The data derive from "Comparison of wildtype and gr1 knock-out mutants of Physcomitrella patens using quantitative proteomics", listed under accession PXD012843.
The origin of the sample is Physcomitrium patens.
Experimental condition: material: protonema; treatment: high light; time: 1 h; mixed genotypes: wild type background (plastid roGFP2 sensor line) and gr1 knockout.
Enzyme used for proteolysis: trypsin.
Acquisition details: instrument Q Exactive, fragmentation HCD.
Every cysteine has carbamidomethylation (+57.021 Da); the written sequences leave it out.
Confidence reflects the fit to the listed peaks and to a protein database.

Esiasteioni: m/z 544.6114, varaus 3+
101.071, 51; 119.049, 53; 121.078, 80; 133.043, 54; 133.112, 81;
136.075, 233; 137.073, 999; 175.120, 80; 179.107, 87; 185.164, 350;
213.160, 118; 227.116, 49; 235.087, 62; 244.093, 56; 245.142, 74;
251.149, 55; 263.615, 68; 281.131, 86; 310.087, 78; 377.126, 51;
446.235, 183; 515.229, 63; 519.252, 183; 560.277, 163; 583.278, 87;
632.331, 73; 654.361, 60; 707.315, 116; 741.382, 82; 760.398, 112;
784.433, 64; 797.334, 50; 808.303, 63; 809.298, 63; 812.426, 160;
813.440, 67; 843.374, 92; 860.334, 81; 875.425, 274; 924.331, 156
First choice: RPITADSALM[+15.9949]NPSSR (prob. 99%)
Modifications: oxidation on M10; Formula: C66H114N22O24S; Calculated monoisotopic mass: 1630.8097 Da; Bonds covered: 7 of 14; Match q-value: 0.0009; Protein match: Clathrin heavy chain (LOC112293143, A9RFW2); Position in protein: 64-78; Protein's organism: Physcomitrium patens; Observed mass: 1630.812 Da; Order taken from the database: R1-D6, P12-S14
Fragment ions:
101.071, 51 [?]; 119.049, 53 [?]; 121.078, 80 [?]; 133.043, 54 [?]; 133.112, 81 [?];
136.075, 233 [?]; 137.073, 999 [?]; 175.120, 80 [y1]; 179.107, 87 [?]; 185.164, 350 [?];
213.160, 118 [?]; 227.116, 49 [?]; 235.087, 62 [?]; 244.093, 56 [?]; 245.142, 74 [?];
251.149, 55 [?]; 263.615, 68 [?]; 281.131, 86 [?]; 310.087, 78 [?]; 377.126, 51 [?];
446.235, 183 [y4]; 515.229, 63 [?]; 519.252, 183 [?]; 560.277, 163 [y5]; 583.278, 87 [?];
632.331, 73 [?]; 654.361, 60 [b6]; 707.315, 116 [y6]; 741.382, 82 [b7]; 760.398, 112 [?];
784.433, 64 [a8]; 797.334, 50 [?]; 808.303, 63 [?]; 809.298, 63 [?]; 812.426, 160 [b8];
813.440, 67 [?]; 843.374, 92 [?]; 860.334, 81 [?]; 875.425, 274 [?]; 924.331, 156 [?]